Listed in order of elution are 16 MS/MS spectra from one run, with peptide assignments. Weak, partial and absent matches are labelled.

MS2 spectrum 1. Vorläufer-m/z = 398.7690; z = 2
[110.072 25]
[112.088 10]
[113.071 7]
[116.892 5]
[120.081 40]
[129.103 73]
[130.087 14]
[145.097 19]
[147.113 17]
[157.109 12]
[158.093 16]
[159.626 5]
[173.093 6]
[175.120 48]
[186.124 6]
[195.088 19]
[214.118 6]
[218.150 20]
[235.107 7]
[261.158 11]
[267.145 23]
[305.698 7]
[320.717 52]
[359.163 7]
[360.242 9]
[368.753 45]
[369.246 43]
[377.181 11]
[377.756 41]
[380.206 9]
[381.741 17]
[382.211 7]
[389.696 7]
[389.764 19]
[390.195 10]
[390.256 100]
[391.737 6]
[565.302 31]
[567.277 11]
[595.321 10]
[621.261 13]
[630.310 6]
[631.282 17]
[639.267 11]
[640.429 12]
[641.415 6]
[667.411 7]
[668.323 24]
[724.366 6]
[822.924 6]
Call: no peptide assigned

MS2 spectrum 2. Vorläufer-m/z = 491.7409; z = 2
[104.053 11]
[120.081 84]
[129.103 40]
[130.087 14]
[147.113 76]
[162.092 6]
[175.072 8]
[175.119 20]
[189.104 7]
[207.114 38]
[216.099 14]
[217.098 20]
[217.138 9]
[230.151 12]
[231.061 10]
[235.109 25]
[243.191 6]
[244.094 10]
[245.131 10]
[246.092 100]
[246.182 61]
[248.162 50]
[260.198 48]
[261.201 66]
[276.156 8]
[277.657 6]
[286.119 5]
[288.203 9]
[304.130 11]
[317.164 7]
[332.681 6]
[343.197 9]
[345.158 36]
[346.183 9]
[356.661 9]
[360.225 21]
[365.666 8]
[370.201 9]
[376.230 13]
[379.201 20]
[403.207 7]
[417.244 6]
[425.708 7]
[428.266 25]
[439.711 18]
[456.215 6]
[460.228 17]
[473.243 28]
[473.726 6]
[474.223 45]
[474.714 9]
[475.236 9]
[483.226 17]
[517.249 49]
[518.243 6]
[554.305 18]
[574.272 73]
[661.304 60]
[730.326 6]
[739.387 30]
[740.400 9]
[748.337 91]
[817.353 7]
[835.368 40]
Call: NEGQHELR [more likely than not, 70%]
Assigned peaks: 175.12 = y1; 216.10 = a2; 244.09 = b2; 277.66 = y4²⁺; 288.20 = y2; 332.68 = y5-H2O²⁺; 370.20 = y6²⁺; 417.24 = y3; 425.71 = y7-H2O²⁺; 483.23 = prec-NH3²⁺; 554.31 = y4; 739.39 = y6

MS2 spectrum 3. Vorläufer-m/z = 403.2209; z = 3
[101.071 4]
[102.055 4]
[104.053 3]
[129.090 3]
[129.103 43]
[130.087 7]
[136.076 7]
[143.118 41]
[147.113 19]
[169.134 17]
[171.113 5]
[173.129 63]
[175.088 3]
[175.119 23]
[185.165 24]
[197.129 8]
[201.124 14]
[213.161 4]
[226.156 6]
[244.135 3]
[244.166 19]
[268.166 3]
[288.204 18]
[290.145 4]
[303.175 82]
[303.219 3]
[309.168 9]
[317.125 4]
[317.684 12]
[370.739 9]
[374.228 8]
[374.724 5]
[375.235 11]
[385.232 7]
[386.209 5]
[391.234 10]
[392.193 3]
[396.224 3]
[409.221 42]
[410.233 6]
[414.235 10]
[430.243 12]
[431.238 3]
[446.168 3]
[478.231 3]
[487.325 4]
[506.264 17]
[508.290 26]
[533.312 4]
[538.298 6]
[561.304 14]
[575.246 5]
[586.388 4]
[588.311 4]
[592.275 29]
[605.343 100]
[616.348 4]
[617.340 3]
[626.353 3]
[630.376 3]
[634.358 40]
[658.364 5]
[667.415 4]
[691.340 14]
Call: unassigned
Some peaks fit a peptide that may have been co-isolated: GLKDFPK (2+), giving 147.11 = y1; 171.11 = b2; 244.17 = y2; 391.23 = y3; 414.24 = b4; 506.26 = y4; 561.30 = b5; 634.36 = y5

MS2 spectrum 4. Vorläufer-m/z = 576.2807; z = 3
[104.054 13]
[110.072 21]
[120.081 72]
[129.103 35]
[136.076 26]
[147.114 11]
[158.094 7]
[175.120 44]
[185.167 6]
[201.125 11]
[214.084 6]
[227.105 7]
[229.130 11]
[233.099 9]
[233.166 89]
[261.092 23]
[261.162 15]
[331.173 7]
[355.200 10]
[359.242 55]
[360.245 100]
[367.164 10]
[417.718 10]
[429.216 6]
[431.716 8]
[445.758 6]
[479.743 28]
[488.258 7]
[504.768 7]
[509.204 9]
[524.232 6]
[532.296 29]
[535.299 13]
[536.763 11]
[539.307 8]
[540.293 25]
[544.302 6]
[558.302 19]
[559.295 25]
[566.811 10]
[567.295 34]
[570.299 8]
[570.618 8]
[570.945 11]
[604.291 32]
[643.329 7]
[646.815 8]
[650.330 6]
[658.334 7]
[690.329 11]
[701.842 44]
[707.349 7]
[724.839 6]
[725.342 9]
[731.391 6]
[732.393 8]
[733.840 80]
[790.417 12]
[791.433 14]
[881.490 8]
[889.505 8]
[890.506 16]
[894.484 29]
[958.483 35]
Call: not identified

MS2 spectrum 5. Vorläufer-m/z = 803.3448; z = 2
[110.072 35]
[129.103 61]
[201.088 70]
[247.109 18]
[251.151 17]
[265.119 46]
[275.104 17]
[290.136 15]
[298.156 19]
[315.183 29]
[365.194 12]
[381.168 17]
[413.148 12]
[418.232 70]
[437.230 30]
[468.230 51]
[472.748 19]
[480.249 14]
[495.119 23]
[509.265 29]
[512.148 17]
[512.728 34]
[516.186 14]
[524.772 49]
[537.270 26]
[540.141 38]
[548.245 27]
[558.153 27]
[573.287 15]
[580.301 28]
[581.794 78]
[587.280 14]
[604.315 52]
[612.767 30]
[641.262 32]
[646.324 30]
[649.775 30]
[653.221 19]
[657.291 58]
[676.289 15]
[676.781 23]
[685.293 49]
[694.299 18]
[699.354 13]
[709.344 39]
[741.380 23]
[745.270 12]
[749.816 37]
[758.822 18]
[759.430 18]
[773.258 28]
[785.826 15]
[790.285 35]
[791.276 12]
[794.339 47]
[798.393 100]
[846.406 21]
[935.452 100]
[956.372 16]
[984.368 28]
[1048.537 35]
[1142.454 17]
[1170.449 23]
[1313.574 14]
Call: unknown

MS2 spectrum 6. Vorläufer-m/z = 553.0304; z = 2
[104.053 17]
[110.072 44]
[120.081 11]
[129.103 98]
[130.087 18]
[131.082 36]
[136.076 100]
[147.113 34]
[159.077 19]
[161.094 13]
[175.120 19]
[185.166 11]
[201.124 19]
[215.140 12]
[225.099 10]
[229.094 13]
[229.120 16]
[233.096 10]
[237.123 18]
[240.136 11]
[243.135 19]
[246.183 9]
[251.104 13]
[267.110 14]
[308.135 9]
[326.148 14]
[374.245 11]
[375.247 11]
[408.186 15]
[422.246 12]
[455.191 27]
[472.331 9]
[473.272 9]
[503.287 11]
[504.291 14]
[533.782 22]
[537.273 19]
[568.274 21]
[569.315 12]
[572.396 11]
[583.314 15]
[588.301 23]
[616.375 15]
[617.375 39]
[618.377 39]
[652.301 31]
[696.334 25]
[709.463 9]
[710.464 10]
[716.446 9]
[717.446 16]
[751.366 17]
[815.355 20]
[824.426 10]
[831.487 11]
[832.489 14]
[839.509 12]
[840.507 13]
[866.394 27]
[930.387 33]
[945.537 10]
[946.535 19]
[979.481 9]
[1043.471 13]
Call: none found
Some peaks fit a peptide that may have been co-isolated: TSHELQKIEVIDYDDM(ox)KK (4+), giving 147.11 = y1; 326.15 = b3; 422.25 = y3; 455.19 = b4; 537.27 = y4; 568.27 = b5; 652.30 = y5; 696.33 = b6; 815.36 = y6; 824.43 = b7; 930.39 = y7; 1043.47 = y8

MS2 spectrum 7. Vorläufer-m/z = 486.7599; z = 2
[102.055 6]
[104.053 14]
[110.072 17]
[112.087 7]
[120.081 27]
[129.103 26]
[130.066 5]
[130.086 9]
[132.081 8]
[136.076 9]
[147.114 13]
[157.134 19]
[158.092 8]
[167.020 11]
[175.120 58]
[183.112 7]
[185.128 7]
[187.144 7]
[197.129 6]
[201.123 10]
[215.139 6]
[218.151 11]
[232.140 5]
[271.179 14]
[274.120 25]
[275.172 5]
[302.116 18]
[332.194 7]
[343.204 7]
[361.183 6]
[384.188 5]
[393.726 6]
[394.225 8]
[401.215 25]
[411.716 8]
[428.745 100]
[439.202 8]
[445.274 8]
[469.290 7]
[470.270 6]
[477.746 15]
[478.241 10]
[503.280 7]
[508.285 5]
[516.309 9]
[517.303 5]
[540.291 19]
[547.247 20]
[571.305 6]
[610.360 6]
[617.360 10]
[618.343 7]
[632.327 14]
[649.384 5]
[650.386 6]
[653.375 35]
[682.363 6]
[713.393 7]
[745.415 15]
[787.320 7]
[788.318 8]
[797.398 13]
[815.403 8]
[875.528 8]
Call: no confident match

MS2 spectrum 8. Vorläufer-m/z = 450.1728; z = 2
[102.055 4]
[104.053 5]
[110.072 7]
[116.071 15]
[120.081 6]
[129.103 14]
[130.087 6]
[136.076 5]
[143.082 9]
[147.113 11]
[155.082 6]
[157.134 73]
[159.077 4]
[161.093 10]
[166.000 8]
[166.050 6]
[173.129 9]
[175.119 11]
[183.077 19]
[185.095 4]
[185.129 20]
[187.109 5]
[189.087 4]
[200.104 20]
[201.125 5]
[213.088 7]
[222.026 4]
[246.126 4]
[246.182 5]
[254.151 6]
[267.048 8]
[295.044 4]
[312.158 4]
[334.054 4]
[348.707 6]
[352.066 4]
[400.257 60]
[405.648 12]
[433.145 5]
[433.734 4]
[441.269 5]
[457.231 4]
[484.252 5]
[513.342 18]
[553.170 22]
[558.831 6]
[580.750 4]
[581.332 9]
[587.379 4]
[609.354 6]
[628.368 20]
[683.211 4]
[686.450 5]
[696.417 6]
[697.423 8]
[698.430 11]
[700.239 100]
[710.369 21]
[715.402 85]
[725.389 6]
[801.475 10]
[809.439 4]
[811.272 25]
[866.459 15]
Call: unassigned

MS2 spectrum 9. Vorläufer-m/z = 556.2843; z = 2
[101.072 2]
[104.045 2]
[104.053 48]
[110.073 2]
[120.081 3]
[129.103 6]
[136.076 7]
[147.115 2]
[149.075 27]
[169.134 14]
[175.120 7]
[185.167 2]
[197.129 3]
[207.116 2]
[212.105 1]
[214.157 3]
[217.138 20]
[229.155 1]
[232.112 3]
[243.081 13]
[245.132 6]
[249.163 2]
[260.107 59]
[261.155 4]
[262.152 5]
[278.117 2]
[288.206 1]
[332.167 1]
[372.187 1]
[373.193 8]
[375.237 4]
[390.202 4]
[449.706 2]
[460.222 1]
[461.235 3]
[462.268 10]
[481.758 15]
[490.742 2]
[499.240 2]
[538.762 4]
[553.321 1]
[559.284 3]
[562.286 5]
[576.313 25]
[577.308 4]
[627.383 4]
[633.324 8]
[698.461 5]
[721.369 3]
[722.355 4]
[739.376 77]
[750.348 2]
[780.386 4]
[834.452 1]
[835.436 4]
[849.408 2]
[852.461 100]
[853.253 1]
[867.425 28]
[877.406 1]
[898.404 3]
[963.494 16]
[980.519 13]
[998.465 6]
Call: IMSFATAEGGK [highly likely, 90%]
Modified residues: none
Error: +14.5 ppm
Explained intensity: 25%
Order not shown by the fragments: none
Assigned peaks: 104.05 = Imm-M; 120.08 = Imm-F; 129.10 = y1-H2O; 147.12 = y1; 217.14 = a2; 245.13 = b2; 261.16 = y3; 332.17 = b3; 372.19 = y4-H2O; 390.20 = y4; 461.24 = y5; 562.29 = y6; 633.32 = y7; 722.36 = b7; 780.39 = y8; 849.41 = y9-H2O; 867.43 = y9; 998.47 = y10
Probable co-eluting peptide: MQIYNSLSR (2+), giving 175.12 = y1; 260.11 = b2; 262.15 = y2; 373.19 = b3; 375.24 = y3; 462.27 = y4; 576.31 = y5; 739.38 = y6; 852.46 = y7; 980.52 = y8

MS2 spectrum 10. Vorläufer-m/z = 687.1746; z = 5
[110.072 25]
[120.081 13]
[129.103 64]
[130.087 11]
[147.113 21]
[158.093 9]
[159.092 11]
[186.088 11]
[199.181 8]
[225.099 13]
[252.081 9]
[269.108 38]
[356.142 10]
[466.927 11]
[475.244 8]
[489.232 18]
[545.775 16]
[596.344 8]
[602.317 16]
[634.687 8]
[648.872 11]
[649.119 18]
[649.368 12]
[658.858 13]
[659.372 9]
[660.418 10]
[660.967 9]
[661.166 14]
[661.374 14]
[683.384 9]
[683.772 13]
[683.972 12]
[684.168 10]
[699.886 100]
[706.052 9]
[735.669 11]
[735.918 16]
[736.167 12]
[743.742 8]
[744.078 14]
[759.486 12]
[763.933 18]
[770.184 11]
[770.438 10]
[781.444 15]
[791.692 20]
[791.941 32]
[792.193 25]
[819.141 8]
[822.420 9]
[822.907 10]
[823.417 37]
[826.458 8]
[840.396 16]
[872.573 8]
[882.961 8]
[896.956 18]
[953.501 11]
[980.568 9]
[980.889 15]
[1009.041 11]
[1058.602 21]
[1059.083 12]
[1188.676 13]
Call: MHSHPLHHLLIVDDFLKPEEAGTLRVDAIK [about even, 50%]; MHSHPLHHLLIVDDFLKPEEAGTLRVEGIK [about even, 40%]
The fragments do not clearly separate these candidates.
Assigned peaks (best match): 110.07 = Imm-H; 120.08 = Imm-F; 129.10 = y1-H2O; 130.09 = y1-NH3; 147.11 = y1; 225.10 = HS internal; 269.11 = b2; 356.14 = b3; 466.93 = y13³⁺; 489.23 = b8²⁺; 545.78 = b9²⁺; 596.34 = y16³⁺; 602.32 = b10²⁺; 634.69 = y17³⁺; 658.86 = b11²⁺; 660.97 = y29⁵⁺; 661.17 = y29⁵⁺+i; 683.77 = prec-NH3⁵⁺; 683.97 = prec-NH3⁵⁺+i; 684.17 = prec-NH3⁵⁺+2i; 699.89 = y13²⁺; 706.05 = y19³⁺; 743.74 = y20³⁺; 744.08 = y20³⁺+i; 763.93 = y14²⁺; 781.44 = y21³⁺; 819.14 = y22³⁺; 823.42 = b14²⁺; 840.40 = b7; 896.96 = b15²⁺; 953.50 = b16²⁺; 1009.04 = y18²⁺

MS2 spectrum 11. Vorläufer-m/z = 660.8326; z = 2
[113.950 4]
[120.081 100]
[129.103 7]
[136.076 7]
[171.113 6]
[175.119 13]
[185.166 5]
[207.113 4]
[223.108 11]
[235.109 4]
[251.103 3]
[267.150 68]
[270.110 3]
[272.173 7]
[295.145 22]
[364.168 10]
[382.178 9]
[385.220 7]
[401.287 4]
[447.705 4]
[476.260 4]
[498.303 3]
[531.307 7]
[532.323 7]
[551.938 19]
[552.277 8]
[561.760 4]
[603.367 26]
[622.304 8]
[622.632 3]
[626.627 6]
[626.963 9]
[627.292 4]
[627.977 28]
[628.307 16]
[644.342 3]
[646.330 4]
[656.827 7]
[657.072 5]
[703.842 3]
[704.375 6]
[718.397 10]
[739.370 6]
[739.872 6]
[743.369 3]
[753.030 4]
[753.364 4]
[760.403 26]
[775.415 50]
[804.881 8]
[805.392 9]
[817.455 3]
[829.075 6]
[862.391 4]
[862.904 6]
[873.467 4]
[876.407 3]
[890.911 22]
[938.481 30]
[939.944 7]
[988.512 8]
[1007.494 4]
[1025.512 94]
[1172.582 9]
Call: unidentified

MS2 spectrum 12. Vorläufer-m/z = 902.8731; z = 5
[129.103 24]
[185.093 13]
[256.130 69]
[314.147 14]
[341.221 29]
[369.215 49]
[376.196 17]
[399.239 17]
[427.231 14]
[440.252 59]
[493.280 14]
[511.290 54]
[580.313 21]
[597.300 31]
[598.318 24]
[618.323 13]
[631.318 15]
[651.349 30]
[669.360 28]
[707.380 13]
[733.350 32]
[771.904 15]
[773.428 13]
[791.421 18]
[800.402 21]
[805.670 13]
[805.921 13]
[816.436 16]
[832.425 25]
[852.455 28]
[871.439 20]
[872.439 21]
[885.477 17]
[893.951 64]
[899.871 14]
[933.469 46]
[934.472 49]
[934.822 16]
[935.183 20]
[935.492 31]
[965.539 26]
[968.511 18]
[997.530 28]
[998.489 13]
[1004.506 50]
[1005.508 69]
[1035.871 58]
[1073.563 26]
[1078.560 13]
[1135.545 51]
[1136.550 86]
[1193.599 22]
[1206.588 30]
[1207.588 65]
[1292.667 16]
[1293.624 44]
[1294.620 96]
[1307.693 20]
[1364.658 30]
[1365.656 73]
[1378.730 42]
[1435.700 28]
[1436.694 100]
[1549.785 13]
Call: unknown
Some peaks fit a peptide that may have been co-isolated: SPAIAASAMATVDELSGGR (2+), giving 185.09 = b2; 256.13 = b3; 369.22 = b4; 376.20 = y4; 440.25 = b5; 511.29 = b6; 598.32 = b7; 618.32 = y6; 669.36 = b8; 733.35 = y7; 800.40 = b9; 871.44 = b10; 933.47 = y9; 1004.51 = y10; 1135.55 = y11

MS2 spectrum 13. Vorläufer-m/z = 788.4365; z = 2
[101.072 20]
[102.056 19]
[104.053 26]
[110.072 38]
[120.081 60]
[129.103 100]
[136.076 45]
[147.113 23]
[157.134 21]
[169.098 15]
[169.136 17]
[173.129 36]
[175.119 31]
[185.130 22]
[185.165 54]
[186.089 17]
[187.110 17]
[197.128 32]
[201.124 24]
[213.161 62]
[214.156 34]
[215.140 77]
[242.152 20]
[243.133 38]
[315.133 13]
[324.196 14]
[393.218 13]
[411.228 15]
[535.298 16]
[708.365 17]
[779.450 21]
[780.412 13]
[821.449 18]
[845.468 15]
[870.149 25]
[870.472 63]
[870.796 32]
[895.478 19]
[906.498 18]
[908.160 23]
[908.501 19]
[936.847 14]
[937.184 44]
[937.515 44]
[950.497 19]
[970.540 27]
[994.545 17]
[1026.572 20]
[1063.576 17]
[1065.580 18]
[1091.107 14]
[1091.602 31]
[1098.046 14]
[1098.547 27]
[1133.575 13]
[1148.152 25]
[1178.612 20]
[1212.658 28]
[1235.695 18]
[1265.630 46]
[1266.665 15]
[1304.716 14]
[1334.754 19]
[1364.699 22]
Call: unidentified

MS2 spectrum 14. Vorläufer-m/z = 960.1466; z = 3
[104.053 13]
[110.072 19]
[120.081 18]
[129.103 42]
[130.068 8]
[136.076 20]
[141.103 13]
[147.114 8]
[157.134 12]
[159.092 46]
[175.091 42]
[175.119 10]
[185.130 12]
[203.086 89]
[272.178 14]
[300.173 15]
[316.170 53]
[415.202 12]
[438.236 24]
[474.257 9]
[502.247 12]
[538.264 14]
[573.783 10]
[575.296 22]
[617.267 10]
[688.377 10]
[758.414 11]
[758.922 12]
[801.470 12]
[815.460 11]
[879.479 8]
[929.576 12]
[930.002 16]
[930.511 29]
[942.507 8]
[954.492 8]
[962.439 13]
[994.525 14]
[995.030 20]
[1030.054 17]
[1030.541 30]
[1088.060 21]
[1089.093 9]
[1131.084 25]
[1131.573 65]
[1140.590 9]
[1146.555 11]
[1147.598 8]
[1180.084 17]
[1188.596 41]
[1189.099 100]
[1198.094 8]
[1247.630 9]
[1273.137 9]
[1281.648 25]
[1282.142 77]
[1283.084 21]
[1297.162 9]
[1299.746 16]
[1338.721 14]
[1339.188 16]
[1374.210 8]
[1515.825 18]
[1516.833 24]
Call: no confident match

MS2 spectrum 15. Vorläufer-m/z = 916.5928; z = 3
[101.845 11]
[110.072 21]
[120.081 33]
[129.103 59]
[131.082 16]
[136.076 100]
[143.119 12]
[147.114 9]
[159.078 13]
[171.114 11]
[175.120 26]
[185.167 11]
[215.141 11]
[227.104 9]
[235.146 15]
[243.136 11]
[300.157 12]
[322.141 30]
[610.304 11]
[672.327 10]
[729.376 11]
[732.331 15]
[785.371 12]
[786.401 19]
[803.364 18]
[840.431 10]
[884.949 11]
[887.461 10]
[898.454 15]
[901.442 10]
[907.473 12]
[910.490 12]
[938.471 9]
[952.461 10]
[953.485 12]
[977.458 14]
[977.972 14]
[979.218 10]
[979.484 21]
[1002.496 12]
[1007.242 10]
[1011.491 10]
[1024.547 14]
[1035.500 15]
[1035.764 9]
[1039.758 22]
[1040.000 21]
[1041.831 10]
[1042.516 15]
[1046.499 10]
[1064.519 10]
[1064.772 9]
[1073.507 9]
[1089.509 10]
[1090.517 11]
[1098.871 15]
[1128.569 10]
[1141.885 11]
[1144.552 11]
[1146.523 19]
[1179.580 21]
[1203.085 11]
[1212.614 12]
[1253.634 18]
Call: no confident match

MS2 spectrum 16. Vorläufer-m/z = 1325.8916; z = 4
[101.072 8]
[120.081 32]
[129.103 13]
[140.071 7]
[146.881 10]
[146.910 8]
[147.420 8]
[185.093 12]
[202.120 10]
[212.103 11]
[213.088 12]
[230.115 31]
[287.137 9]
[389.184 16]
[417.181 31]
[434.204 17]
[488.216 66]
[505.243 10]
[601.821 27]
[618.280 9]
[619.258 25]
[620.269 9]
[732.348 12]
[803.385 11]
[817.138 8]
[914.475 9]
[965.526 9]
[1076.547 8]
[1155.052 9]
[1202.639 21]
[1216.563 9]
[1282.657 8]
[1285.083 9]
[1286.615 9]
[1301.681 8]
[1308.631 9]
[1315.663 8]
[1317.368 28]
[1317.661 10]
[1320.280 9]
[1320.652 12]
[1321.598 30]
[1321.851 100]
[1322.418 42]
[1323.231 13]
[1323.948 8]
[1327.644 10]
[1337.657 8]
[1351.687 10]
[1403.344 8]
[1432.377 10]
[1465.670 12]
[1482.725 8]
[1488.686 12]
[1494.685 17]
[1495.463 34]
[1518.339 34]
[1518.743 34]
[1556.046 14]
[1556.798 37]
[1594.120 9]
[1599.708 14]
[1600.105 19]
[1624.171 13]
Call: no confident match

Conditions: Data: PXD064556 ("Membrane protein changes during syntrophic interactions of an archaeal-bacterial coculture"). The study covers Nitratidesulfovibrio vulgaris str. Hildenborough and Methanococcus maripaludis S2. Experimental condition: material: whole cells; medium: CCMA medium, anaerobic, 37 °C; time: stationary phase. Protein digestion was performed with trypsin. The mass spectrometer used was Orbitrap Exploris 480, with HCD as the fragmentation method.